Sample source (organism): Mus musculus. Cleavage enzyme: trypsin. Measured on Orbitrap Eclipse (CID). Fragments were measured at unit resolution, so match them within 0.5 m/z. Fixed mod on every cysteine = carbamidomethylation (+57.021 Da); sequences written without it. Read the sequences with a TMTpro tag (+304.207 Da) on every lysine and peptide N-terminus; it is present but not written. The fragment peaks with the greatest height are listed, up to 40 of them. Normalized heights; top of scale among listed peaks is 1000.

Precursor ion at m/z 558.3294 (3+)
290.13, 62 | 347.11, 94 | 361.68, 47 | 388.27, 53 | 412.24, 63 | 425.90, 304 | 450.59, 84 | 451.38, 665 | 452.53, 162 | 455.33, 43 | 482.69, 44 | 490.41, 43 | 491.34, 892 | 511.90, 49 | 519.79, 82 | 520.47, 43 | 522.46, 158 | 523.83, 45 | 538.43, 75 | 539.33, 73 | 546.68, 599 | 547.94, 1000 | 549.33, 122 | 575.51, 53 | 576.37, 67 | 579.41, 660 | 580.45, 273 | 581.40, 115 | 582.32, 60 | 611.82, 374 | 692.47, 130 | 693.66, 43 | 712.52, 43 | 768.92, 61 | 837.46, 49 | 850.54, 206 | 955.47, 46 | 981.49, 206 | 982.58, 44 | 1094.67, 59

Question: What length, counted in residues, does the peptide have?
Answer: Residue count: 9.

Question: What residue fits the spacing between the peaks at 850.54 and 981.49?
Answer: Peak-to-peak difference 130.95; matches methionine (M), residue mass 131.04.

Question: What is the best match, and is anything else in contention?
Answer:
#1 NVGFQMLQK 99%

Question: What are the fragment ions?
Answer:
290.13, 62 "y2²⁺" | 347.11, 94 "y3²⁺" | 361.68, 47 "b4²⁺" | 388.27, 53 "unassigned" | 412.24, 63 "y4²⁺" | 425.90, 304 "b5²⁺" | 450.59, 84 "unassigned" | 451.38, 665 "y1" | 452.53, 162 "y1 iso1" | 455.33, 43 "unassigned" | 482.69, 44 "unassigned" | 490.41, 43 "a2" | 491.34, 892 "b6²⁺" | 511.90, 49 "unassigned" | 519.79, 82 "unassigned" | 520.47, 43 "unassigned" | 522.46, 158 "unassigned" | 523.83, 45 "unassigned" | 538.43, 75 "unassigned" | 539.33, 73 "unassigned" | 546.68, 599 "unassigned" | 547.94, 1000 "b7²⁺" | 549.33, 122 "unassigned" | 575.51, 53 "b3" | 576.37, 67 "unassigned" | 579.41, 660 "y2" | 580.45, 273 "y2 iso1" | 581.40, 115 "unassigned" | 582.32, 60 "unassigned" | 611.82, 374 "b8²⁺" | 692.47, 130 "y3" | 693.66, 43 "y3 iso1" | 712.52, 43 "unassigned" | 768.92, 61 "unassigned" | 837.46, 49 "unassigned" | 850.54, 206 "b5" | 955.47, 46 "unassigned" | 981.49, 206 "b6" | 982.58, 44 "b6 iso1" | 1094.67, 59 "b7"

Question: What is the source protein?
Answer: SURP and G-patch domain-containing protein 2 (Sugp2, Q8CH09), residues 998 to 1006.